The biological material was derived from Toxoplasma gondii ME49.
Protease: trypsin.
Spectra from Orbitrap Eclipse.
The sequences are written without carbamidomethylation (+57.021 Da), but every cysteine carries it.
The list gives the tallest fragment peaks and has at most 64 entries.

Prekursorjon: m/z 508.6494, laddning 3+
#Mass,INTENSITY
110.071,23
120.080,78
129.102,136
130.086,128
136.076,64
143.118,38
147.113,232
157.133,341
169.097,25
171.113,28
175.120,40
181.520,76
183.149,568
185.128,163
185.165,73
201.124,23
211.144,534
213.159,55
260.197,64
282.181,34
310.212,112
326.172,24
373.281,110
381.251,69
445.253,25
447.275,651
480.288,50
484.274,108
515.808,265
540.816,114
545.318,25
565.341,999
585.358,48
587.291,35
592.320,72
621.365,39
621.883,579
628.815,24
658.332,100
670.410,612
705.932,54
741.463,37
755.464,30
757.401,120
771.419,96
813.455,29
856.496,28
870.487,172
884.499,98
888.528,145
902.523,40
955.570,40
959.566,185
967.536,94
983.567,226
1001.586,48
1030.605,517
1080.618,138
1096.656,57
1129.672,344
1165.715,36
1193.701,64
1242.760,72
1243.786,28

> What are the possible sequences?
LAPLVAAFRPDLLK [0.99]

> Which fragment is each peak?
y1 147.113; y2 260.197; y3 373.281; y5 585.358; y6 741.463; y7 888.528; y8 959.566; y8++ 480.288; y9 1030.605; y9++ 515.808; y10 1129.672; y10++ 565.341; y11 1242.760; y11++ 621.883; y12++ 670.410; y12+++ 447.275; y13++ 705.932; b2 185.128; b3 282.181; y1-H2O 129.102; y1-NH3 130.086; a2 157.133; internal VA-CO 143.118; internal AP 169.097; internal VA 171.113; internal PL-CO 183.149; internal LV-CO 185.165; internal PL 211.144; internal LV 213.159; internal PLV 310.212; internal PDL 326.172; internal APLV 381.251; immonium F 120.080